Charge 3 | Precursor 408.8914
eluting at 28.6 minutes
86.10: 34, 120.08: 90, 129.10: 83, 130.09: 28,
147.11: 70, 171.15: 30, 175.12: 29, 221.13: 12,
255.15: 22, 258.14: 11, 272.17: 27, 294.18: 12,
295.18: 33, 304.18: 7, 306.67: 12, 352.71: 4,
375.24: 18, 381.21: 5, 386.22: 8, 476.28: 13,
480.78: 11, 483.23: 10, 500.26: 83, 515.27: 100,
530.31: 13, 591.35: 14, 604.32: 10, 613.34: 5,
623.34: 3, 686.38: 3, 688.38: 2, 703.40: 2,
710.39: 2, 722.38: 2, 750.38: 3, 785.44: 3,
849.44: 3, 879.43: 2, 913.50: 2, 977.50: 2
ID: FRPNPLNNPR
How sure: 0.99
Molecular formula: C54H85N19O14
Cleavages seen: 7 of 9
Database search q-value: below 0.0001
Protein's organism: Mus musculus
Measured neutral mass: 1223.652 Da
Residues whose order the peaks leave open: F1-R2, P3-N4
Labelled peaks: 86.10 -> imm(L/I), 120.08 -> imm(F), 175.12 -> y1, 255.15 -> y2-NH3, 258.14 -> b4^2, 272.17 -> y2, 304.18 -> b2, 306.67 -> b5^2, 386.22 -> y3, 483.23 -> y4-NH3, 500.26 -> y4, 515.27 -> b4, 613.34 -> y5, 710.39 -> y6

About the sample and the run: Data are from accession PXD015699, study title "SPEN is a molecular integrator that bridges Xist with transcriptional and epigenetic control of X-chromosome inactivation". Sample from Mus musculus. Sample conditions: material: nuclear extract; extract: GFP-trap immunoprecipitate. The enzyme used for digestion was trypsin. Instrument: Q Exactive HF-X; fragmentation: HCD.